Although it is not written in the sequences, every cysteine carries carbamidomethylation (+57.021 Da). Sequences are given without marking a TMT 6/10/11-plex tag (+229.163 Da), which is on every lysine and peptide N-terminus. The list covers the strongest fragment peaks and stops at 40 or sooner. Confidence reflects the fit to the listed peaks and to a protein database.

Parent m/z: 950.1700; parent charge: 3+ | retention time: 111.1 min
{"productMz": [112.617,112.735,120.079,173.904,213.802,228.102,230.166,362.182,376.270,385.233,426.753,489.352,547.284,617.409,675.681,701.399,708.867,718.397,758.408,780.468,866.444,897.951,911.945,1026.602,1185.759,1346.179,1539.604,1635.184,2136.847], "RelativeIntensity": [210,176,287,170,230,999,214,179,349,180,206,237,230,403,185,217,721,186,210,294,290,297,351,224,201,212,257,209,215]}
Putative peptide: TTDTVRLSPTDVFCVFYQLK
Confidence: fairly confident
Chemical formula: C124[13C]8H208N28[15N]2O37S | Bond coverage: 8 of 19 | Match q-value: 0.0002 | Taxon: Mus musculus | Measured neutral mass: 2847.488 Da | Residues the ladder does not order: T1-D3, T4-D11, F13-C14, V15-F16
Ion assignments: 376.270 is y1; 489.352 is y2; 617.409 is y3; 780.468 is y4; 1026.602 is y6; 547.284 is b3; 708.867 is b11 2+; 758.408 is b12 2+; 911.945 is b14 2+; 120.079 is imm F; 230.166 is intact tag

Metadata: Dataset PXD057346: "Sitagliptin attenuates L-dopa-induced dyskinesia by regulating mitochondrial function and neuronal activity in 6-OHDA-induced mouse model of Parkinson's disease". Derived from Mus musculus. The sample: run type: fraction series; material: striatum; mixed conditions: vehicle + L-dopa and sitagliptin + L-dopa; fraction: fraction 05. enzyme=trypsin. Recorded with HCD fragmentation (instrument: Orbitrap Exploris 240).